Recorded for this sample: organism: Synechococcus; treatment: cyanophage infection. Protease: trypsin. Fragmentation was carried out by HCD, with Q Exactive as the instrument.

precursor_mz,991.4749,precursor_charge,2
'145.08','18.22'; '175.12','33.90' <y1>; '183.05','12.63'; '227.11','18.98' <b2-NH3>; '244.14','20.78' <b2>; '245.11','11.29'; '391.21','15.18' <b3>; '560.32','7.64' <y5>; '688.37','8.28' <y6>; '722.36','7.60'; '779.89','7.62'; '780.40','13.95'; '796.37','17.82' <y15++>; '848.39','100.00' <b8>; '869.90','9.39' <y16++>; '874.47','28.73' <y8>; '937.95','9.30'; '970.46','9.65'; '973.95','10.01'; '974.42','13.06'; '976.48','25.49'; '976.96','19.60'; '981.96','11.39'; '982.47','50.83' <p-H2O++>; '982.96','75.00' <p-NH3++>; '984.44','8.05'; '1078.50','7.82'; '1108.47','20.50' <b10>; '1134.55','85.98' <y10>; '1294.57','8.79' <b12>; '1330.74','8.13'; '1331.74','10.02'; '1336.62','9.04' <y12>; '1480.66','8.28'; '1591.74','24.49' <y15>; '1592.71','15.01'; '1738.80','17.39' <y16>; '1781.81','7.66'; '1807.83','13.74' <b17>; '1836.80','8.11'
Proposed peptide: SRFPSASDMESVQGSIQR
Assignment confidence: 90%
Calculated monoisotopic mass: 1980.9323 Da
Intensity explained: 70%
Bonds covered: 8 of 17
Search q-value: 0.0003
Precursor neutral mass: 1980.935 Da
Termini: one end was not made by the enzyme